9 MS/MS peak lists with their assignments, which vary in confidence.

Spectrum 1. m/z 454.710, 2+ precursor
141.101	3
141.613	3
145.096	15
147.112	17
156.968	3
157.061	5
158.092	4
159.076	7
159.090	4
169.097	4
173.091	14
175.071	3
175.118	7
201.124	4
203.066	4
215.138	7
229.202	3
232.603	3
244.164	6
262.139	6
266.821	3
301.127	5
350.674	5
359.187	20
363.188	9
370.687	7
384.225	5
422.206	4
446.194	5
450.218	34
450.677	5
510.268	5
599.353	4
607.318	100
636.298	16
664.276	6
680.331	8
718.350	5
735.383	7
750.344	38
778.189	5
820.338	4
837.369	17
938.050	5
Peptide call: ASNWSTDK (99%)
Mods: none; Backbone bonds with an ion: 7 of 7; Protein's organism: Homo sapiens; Residues whose order the peaks leave open: none
Explained peaks:
y1 147.112
y2 262.139
y3 363.188
y4 450.218
y5 636.298
y6 750.344
y7 837.369
b2 159.076
y7-NH3 820.338
prec-NH3 2+ 446.194
immonium W 159.090

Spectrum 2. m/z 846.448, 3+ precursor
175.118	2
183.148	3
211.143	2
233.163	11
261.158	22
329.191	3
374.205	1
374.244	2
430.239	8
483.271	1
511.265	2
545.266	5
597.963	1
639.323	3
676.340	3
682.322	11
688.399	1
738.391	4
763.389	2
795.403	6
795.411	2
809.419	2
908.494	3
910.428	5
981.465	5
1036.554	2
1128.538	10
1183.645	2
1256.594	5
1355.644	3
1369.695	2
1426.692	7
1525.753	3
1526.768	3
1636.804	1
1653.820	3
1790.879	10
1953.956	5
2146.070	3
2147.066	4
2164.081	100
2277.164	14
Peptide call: FLIPIYHQVAVQFADLHDTPGR (99%)
Mods: none; Backbone bonds with an ion: 18 of 21; Protein's organism: Homo sapiens; Residues whose order the peaks leave open: F1-L2, P4-I5, P20-G21
Explained peaks:
y1 175.118
y3 329.191
y4 430.239
y5 545.266
y6 682.322
y7 795.411
y8 910.428
y9 981.465
y10 1128.538
y11 1256.594
y12 1355.644
y13 1426.692
y14 1525.753
y14 2+ 763.389
y15 1653.820
y16 1790.879
y17 1953.956
y19 2164.081
y20 2277.164
b2 261.158
b3 374.244
y15-NH3 1636.804
y19-H2O 2146.070
y19-NH3 2147.066
a2 233.163
int(IP-CO) 183.148
int(IP) 211.143
int(PIY) 374.205
int(PIYH) 511.265
int(PIYHQ) 639.323
int(PIYHQV) 738.391
y14 isotope 1526.768

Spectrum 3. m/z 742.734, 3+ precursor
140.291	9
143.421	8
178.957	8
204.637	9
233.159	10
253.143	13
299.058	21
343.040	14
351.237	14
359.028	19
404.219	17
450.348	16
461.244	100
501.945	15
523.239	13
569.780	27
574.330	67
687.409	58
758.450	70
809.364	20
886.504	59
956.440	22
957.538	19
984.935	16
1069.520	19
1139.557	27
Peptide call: GADIHSDLFISIAQALLGGTAR (90%)
Mods: none; Backbone bonds with an ion: 10 of 21; Protein's organism: Homo sapiens; Residues whose order the peaks leave open: G1-L8, S11-I12, G19-R22
Explained peaks:
y4 404.219
y5 461.244
y6 574.330
y7 687.409
y8 758.450
y9 886.504
y10 957.538
b8 809.364
b9 956.440
b10 1069.520
b11-H2O 2+ 569.780

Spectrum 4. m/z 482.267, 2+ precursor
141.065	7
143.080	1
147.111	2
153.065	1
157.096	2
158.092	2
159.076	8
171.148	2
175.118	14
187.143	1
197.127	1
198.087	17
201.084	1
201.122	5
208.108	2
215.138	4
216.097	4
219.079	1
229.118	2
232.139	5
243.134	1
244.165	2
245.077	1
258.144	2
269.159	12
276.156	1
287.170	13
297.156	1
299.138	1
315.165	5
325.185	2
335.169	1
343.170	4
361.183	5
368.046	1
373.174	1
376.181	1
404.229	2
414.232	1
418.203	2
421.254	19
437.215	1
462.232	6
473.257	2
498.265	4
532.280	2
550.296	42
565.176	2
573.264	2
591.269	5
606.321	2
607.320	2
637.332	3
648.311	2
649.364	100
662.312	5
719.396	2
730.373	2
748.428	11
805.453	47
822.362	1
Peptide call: GTGVVEFVR (99%)
Mods: none; Backbone bonds with an ion: 6 of 8; Protein's organism: Homo sapiens; Residues whose order the peaks leave open: G1-T2, F7-V8
Explained peaks:
y1 175.118
y3 421.254
y4 550.296
y5 649.364
y5 2+ 325.185
y6 748.428
y7 805.453
b2 159.076
b3 216.097
b4 315.165
b5 414.232
y1-NH3 158.092
y3-NH3 404.229
y4-H2O 532.280
b2-H2O 141.065
b3-H2O 198.087
b4-H2O 297.156
a4 287.170
prec-H2O 2+ 473.257
int(GV) 157.096
int(VE-CO) 201.122
int(VE) 229.118
int(TGV) 258.144

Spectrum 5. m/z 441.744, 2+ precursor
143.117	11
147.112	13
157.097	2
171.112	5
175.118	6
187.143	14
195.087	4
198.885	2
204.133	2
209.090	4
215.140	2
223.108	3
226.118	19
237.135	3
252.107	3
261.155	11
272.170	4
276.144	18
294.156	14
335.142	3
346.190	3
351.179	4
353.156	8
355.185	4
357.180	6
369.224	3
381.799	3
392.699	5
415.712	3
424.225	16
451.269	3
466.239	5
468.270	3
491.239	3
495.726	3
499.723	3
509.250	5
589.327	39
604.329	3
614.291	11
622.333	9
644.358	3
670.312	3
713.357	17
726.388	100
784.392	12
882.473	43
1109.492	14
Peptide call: GVHGGTLNK (99%)
Mods: none; Backbone bonds with an ion: 6 of 8; Protein's organism: Homo sapiens; Residues whose order the peaks leave open: G1-V2, G5-T6
Explained peaks:
y1 147.112
y2 261.155
y6 589.327
y7 726.388
b2 157.097
b3 294.156
b4 351.179
b6 509.250
b7 622.333
y7-NH3 2+ 355.185
b3-H2O 276.144
b6-H2O 491.239
b7-H2O 604.329
prec 882.473
int(TL-CO) 187.143
int(HG) 195.087
int(TL) 215.140
int(VH) 237.135
int(HGG) 252.107
int(HGGT) 353.156

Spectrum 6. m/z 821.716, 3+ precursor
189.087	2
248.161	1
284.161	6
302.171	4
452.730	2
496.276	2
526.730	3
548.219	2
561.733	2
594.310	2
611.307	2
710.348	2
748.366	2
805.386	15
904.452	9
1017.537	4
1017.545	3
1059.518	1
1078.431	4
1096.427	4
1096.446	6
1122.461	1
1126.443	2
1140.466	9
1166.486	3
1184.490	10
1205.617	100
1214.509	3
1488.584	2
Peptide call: no reliable match

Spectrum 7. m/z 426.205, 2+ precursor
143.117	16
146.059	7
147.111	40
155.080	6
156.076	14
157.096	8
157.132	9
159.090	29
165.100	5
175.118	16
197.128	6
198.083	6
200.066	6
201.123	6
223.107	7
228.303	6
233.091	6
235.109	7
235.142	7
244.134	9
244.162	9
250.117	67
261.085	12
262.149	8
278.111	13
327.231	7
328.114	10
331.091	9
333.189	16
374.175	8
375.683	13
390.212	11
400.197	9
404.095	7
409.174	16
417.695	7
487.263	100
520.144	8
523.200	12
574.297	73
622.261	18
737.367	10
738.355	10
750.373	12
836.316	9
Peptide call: NYSPGWK (99%)
Mods: none; Backbone bonds with an ion: 6 of 6; Protein's organism: Homo sapiens; Residues whose order the peaks leave open: none
Explained peaks:
y1 147.111
y2 333.189
y3 390.212
y4 487.263
y4 2+ 244.134
y5 574.297
y6 737.367
b2 278.111
b2-NH3 261.085
a2 250.117
prec-NH3 2+ 417.695
int(PG) 155.080
immonium W 159.090

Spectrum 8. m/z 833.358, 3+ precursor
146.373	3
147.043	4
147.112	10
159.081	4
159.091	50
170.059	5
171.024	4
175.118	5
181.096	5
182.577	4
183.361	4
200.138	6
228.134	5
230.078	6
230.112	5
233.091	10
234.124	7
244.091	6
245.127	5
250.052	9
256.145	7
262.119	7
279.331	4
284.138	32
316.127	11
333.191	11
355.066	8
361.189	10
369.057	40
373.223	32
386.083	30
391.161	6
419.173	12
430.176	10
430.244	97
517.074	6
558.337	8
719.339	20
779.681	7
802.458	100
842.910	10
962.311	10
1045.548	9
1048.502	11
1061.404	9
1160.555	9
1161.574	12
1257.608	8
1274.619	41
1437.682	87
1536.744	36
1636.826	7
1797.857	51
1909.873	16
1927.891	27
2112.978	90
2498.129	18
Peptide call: YC[+119.0041]WENFVYNDNEPFKPWK (40%)
Explained peaks:
y1 147.112
y2 333.191
y3 430.244
y4 558.337
y6 802.458
y8 1045.548
y10 1274.619
y11 1437.682
y11 2+ 719.339
y12 1536.744
y14 1797.857
y16 2112.978
b2 386.083
b6 962.311
y15-NH3 1909.873
int(ND) 230.078
int(NF-CO) 234.124
int(EN) 244.091
int(PF) 245.127
int(PW-CO) 256.145
int(NF) 262.119
int(PW) 284.138
int(WE) 316.127
int(NFV) 361.189
int(PFK) 373.223
int(ENF) 391.161
immonium W 159.091

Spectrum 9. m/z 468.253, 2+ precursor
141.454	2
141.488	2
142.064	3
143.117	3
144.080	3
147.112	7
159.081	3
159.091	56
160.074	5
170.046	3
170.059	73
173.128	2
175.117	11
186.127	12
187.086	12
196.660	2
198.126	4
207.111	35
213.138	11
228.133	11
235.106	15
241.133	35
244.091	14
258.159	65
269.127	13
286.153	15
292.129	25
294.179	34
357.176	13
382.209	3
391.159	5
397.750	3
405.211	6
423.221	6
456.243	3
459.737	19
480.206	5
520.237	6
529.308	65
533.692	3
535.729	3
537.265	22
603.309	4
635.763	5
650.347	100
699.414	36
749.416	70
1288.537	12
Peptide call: WVLNEFK (99%)
Mods: none; Backbone bonds with an ion: 6 of 6; Protein's organism: Homo sapiens; Residues whose order the peaks leave open: none
Explained peaks:
y1 147.112
y2 294.179
y3 423.221
y4 537.265
y5 650.347
y6 749.416
b2 286.153
y3-H2O 405.211
y4-NH3 520.237
a2 258.159
prec-NH3 2+ 459.737
int(LN) 228.133
int(NE) 244.091
int(LNE) 357.176
int(NEF) 391.159
int(VLNE) 456.243
immonium W 159.091

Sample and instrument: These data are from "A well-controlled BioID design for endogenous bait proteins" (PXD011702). Species: Homo sapiens. Proteins were digested with trypsin. Tandem mass spectra were obtained on Q Exactive. Multiply charged fragments may be listed at their singly charged m/z, since the data were charge-deconvoluted.